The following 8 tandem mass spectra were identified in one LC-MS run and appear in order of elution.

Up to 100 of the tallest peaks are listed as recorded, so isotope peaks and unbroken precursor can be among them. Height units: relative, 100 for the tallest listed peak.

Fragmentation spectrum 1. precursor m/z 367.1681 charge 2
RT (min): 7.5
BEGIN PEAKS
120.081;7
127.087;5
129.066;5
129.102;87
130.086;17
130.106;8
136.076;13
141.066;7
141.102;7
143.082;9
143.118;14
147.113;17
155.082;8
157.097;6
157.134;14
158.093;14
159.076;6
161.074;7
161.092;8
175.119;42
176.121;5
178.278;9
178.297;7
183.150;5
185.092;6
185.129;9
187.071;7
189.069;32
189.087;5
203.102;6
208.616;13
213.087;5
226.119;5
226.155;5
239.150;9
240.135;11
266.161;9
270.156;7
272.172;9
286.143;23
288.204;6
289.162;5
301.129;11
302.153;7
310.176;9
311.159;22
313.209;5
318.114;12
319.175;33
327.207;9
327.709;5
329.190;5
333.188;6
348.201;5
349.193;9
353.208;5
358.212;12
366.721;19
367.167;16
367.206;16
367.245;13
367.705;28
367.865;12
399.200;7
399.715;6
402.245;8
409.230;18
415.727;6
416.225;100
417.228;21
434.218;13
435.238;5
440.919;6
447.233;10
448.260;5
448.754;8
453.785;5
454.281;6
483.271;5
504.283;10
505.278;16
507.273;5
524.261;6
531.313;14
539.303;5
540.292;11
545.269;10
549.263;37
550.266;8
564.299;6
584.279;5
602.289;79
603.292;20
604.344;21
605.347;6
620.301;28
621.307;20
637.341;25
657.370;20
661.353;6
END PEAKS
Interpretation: MGEPSGR [0.98]
Mods: none; Share of listed intensity explained: 31%; Bonds covered: 5 of 6; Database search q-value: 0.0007; Residues the ladder does not order: S5-G6
Peak labels: 416.225 y4, 602.289 y6, 175.119 y1, 319.175 y3, 189.069 b2, 417.228 y4 isotope, 603.292 y6 isotope, 367.167 precursor++, 158.093 y1-NH3, 208.616 y4++, 318.114 b3, 545.269 y5, 161.074 a2, 399.200 y4-NH3, 584.279 y6-H2O, 176.121 y1 isotope

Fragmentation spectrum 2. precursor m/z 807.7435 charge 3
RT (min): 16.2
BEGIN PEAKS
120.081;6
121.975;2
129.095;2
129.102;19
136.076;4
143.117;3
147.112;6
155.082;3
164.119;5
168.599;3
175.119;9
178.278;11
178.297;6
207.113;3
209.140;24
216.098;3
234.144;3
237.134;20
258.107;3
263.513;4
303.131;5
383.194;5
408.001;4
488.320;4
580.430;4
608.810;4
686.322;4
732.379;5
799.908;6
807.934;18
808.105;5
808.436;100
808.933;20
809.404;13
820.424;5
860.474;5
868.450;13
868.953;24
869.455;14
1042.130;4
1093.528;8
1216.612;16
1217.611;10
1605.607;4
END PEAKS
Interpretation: HVSSGAFPPSTNEHLKEDLSLR [0.90]
Mods: none; Share of listed intensity explained: 32%; Bonds covered: 6 of 21; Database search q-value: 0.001; Residues the ladder does not order: H1-V2, S3-F7, P8-L15, E17-D18, L19-L21
Peak labels: 209.140 a2, 868.953 y15++ isotope, 237.134 b2, 869.455 y15++ 2nd isotope, 868.450 y15++, 175.119 y1, 120.081 immonium F, 860.474 y7, 383.194 b8-H2O++, 303.131 internal-STN, 732.379 y6, 488.320 y4, 686.322 b7, 216.098 internal-SGA

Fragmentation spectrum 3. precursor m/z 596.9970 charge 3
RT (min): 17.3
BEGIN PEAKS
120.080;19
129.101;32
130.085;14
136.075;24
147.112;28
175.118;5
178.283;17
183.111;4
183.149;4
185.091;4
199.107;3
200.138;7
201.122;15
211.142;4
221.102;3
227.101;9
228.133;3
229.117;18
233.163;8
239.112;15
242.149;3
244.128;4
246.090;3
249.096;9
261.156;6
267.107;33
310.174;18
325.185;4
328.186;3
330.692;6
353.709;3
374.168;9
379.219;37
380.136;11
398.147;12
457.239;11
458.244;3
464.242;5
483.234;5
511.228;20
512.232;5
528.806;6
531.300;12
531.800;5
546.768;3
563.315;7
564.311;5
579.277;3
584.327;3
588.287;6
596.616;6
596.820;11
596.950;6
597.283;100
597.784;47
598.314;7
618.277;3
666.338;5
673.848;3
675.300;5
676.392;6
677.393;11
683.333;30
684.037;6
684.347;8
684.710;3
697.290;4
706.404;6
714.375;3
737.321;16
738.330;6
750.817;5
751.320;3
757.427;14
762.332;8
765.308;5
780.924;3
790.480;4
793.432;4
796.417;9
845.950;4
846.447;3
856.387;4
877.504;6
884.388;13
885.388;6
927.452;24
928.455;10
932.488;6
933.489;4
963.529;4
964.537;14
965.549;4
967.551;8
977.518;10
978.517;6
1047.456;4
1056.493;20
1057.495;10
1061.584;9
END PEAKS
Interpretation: VEVLQKDPSSPLYSVK [0.99]
Mods: none; Share of listed intensity explained: 19%; Bonds covered: 7 of 15; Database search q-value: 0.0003; Residues the ladder does not order: V1-E2, L4-K6, P8-S9, P11-V15
Peak labels: 129.101 y1-H2O, 147.112 y1, 136.075 immonium Y, 229.117 b2, 310.174 b3-H2O, 201.122 a2, 130.085 y1-NH3, 977.518 y9, 706.404 y6, 978.517 y9 isotope, 666.338 y12-NH3++, 793.432 y7, 780.924 y14++, 353.709 y6++, 328.186 b3, 546.768 y10++
Likely co-fragmented peptide: HEMLPEFYK (2+, m/z 597.29): 267.107 b2, 398.147 b3, 457.239 y3, 511.228 b4, 683.333 y5, 737.321 b6, 796.417 y6, 884.388 b7, 927.452 y7, 1047.456 b8, 1056.493 y8

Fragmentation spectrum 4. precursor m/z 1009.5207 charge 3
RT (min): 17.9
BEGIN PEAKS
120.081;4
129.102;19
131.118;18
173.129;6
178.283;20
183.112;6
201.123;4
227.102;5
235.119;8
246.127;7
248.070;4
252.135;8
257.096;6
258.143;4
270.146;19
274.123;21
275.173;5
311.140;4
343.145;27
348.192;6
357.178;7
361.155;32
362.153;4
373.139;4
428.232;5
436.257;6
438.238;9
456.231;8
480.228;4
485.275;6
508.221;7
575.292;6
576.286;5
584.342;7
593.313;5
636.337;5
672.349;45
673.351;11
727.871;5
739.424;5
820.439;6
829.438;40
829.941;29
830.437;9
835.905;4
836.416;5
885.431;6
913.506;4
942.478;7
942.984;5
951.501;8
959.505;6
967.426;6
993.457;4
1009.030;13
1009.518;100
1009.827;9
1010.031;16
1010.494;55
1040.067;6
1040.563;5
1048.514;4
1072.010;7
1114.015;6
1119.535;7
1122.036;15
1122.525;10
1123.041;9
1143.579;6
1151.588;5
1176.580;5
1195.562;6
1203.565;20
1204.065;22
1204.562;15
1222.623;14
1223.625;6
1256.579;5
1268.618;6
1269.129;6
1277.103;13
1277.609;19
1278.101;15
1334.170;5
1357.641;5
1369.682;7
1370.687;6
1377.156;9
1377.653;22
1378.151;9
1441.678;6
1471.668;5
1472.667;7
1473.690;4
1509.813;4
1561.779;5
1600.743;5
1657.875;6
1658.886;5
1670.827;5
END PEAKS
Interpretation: KVDAAVLTDETPEPPLQAEAPDRHLEGK [0.90]
Mods: none; Share of listed intensity explained: 31%; Bonds covered: 9 of 27; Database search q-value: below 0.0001; Residues the ladder does not order: K1-A5, L7-D9, E10-T11, P12-E13, P14-Q17, E19-A20, P21-D22, R23-K28
Peak labels: 1009.518 precursor+++, 829.438 y15++, 829.941 y15++ isotope, 129.102 y1-H2O, 1222.623 y11, 830.437 y15++ 2nd isotope, 951.501 y8, 584.342 b6, 1369.682 b13, 357.178 internal-VDAA, 942.478 y17++, 1370.687 b13 isotope, 1143.579 b11, 1223.625 y11 isotope, 485.275 b5, 1657.875 y15, 436.257 internal-PPLQ, 820.439 y15-H2O++, 1334.170 y25-NH3++, 942.984 y17++ isotope, 636.337 internal-PPLQAE, 739.424 y6, 1658.886 y15 isotope, 1151.588 y10, 913.506 b9, 1048.514 y19-H2O++
Likely co-fragmented peptide: LC[Carbamidomethyl]SLFYTNEEVAKNTHC[Carbamidomethyl]SSLPHYQK (3+, m/z 1009.48): 274.123 b2, 275.173 y2, 361.155 b3, 438.238 y3, 575.292 y4, 672.349 y5, 959.505 y8, 1119.535 y9, 1357.641 y11

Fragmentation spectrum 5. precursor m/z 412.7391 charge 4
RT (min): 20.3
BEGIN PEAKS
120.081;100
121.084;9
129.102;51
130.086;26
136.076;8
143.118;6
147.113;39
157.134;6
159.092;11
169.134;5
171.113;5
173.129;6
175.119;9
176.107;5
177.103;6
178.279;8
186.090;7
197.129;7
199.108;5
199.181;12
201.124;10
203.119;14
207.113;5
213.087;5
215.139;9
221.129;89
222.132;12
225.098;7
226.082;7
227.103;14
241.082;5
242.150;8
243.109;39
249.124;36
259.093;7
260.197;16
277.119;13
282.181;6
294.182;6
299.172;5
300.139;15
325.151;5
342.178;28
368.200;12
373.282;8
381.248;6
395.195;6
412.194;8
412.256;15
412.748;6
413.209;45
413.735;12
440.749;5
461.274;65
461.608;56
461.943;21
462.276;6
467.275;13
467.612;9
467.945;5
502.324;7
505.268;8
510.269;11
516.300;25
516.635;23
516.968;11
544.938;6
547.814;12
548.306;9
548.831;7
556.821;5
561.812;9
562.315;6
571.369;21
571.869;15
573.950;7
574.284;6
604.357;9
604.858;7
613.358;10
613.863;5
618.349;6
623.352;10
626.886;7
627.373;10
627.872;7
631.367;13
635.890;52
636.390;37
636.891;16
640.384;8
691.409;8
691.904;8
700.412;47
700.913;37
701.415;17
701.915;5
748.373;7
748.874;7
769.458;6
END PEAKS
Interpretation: TFEELRLKEELLK [0.99]
Mods: none; Share of listed intensity explained: 54%; Bonds covered: 9 of 12; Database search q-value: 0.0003; Residues the ladder does not order: L5-K8
Peak labels: 120.081 immonium F, 221.129 a2, 635.890 y10++, 129.102 y1-H2O, 700.412 y11++, 147.113 y1, 700.913 y11++ isotope, 636.390 y10++ isotope, 249.124 b2, 130.086 y1-NH3, 516.300 y12+++, 516.635 y12+++ isotope, 571.369 y9++, 701.415 y11++ 2nd isotope, 636.891 y10++ 2nd isotope, 260.197 y2, 571.869 y9++ isotope, 277.119 internal-FE, 467.275 y11+++, 631.367 y5, 222.132 a2 isotope, 516.968 y12+++ 2nd isotope, 627.373 y10-NH3++, 613.358 y5-H2O, 467.612 y11+++ isotope, 121.084 immonium F isotope, 691.904 y11-NH3++, 373.282 y3, 691.409 y11-H2O++, 626.886 y10-H2O++, 502.324 y4, 627.872 y10-NH3++ isotope, 259.093 internal-EE, 381.248 y9+++, 241.082 internal-EE-H2O, 701.915 y11++ 3rd isotope, 467.945 y11+++ 2nd isotope

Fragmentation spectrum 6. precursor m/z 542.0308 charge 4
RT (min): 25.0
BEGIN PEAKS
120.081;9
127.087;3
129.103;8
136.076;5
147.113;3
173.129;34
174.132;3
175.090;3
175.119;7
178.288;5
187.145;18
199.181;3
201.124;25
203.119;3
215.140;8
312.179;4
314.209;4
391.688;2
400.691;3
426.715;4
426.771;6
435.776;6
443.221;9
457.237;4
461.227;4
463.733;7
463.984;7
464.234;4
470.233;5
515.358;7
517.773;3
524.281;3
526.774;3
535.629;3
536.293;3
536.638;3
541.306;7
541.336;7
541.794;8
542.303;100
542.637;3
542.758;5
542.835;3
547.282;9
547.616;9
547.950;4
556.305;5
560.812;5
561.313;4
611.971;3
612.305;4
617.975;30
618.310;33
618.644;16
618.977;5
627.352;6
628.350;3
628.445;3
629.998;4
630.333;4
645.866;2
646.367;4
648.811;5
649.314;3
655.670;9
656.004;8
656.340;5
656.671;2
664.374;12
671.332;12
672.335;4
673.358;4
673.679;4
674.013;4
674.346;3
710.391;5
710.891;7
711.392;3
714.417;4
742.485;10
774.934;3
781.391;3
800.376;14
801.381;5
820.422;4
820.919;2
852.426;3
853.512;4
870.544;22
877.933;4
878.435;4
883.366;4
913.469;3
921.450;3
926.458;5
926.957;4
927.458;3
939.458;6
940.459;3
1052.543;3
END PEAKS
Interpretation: SLLPDVRPSEASLEDIMHR [0.99]
Mods: none; Share of listed intensity explained: 43%; Bonds covered: 11 of 18; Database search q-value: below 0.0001; Residues the ladder does not order: S1-L2, V6-S12
Peak labels: 173.129 a2, 618.310 y16+++ isotope, 617.975 y16+++, 201.124 b2, 618.644 y16+++ 2nd isotope, 800.376 y6, 671.332 y5, 655.670 y17+++, 547.616 y14+++ isotope, 443.221 y3, 547.282 y14+++, 656.004 y17+++ isotope, 463.733 y16++++, 175.119 y1, 463.984 y16++++ isotope, 656.340 y17+++ 2nd isotope, 618.977 y16+++ 3rd isotope, 556.305 y4, 926.458 y16++, 801.381 y6 isotope, 547.950 y14+++ 2nd isotope, 926.957 y16++ isotope, 820.422 y14++, 877.933 y15++, 312.179 y2, 457.237 y7++, 672.335 y5 isotope, 464.234 y16++++ 2nd isotope, 878.435 y15++ isotope, 314.209 b3, 174.132 a2 isotope, 913.469 y7, 400.691 y6++, 927.458 y16++ 2nd isotope, 391.688 y6-H2O++, 820.919 y14++ isotope, 656.671 y17+++ 3rd isotope

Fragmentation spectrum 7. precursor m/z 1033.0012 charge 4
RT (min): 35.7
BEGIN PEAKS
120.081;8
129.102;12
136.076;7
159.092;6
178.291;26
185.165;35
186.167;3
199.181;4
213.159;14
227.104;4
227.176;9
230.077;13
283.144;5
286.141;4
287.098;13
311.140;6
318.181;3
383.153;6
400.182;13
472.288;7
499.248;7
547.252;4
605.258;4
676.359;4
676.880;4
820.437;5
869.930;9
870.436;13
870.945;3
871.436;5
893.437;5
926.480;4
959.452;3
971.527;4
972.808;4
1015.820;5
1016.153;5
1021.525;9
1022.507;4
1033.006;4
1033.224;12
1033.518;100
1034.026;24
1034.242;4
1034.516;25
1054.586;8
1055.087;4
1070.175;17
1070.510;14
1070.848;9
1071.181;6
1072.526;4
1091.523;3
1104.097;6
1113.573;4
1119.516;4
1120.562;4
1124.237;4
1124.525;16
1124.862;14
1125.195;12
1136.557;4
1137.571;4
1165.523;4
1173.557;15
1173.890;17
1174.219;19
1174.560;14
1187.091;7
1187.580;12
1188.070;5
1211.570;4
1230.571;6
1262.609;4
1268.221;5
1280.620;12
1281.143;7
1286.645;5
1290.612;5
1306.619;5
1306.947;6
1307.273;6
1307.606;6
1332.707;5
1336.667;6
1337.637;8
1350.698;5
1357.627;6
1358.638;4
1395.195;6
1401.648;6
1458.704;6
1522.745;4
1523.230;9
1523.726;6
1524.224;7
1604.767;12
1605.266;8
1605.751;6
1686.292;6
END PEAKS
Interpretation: VINDGLFYYEQDLWTEKFEPEYSQIKQEVENFK [0.90]
Mods: none; Share of listed intensity explained: 22%; Bonds covered: 9 of 32; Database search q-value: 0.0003; Residues the ladder does not order: V1-I2, N3-G5, L6-Y9, E10-D12, L13-W14, E16-E19, P20-I25, Q27-K33
Peak labels: 185.165 a2, 213.159 b2, 400.182 internal-INDG, 870.436 y14++ isotope, 287.098 internal-NDG, 129.102 y1-H2O, 869.930 y14++, 1021.525 y8, 120.081 immonium F, 499.248 b5, 136.076 immonium Y, 1187.091 y19++, 1336.667 y21++, 159.092 immonium W, 893.437 y7, 1522.745 y24++, 286.141 internal-DGL, 1136.557 y18++, 605.258 internal-PEYSQ, 318.181 internal-GLF, 186.167 a2 isotope, 870.945 y14++ 2nd isotope

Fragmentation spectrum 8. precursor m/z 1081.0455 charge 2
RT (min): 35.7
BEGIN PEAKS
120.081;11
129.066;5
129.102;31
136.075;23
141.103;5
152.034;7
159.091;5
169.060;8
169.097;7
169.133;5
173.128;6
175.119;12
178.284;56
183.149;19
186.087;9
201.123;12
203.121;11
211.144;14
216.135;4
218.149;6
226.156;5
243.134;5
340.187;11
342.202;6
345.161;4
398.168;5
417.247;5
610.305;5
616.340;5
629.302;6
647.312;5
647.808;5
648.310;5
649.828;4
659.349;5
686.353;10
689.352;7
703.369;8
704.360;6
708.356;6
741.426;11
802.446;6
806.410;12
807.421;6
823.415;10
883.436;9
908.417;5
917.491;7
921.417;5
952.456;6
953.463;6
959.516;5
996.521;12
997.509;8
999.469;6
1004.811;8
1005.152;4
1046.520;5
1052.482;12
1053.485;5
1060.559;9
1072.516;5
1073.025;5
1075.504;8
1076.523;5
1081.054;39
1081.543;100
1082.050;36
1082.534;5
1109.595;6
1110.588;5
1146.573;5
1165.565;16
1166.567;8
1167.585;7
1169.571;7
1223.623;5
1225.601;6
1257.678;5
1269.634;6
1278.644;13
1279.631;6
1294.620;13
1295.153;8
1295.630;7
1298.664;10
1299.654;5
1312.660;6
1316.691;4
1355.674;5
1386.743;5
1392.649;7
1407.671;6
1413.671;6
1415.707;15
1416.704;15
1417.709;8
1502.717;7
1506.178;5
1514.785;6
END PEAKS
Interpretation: MSSVELVHLLMDFGANAQAK [0.99]
Mods: none; Share of listed intensity explained: 27%; Bonds covered: 9 of 19; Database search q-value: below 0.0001; Residues the ladder does not order: M1-L6, M11-D12, G14-N16, A17-Q18, A19-K20
Peak labels: 129.102 y1-H2O, 1165.565 y11, 1416.704 y13 isotope, 1415.707 y13, 1278.644 y12, 806.410 y8, 1052.482 y10, 996.521 b9, 201.123 y2-NH3, 120.081 immonium F, 883.436 b8, 1417.709 y13 2nd isotope, 1166.567 y11 isotope, 1502.717 b13, 1109.595 b10, 999.469 b19-NH3++, 218.149 y2, 342.202 internal-VEL, 1514.785 y14, 708.356 y13++, 629.302 b6-H2O, 1073.025 precursor-NH3++ isotope, 659.349 y7, 1355.674 b12, 647.312 b6, 1072.516 precursor-NH3++, 417.247 y4, 1053.485 y10 isotope

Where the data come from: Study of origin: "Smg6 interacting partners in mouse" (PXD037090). The origin of the sample is Mus musculus. The study asks how the NMD endonuclease SMG6 acts in male germ cells and whether it links to the chromatoid body and the piRNA pathway. Testis lysates from adult mice were immunoprecipitated with anti-SMG6, anti-SMG7 or rabbit IgG control, and the bound proteins were identified by mass spectrometry. Experimental condition: material: chromatoid body from testis; genotype: control (Smg6 floxed, Ngn3-Cre negative); extract: DDX4 immunoprecipitation (chromatoid body isolation). The protein sample was treated with trypsin for digestion. Recorded with HCD fragmentation (instrument: LTQ Orbitrap Elite).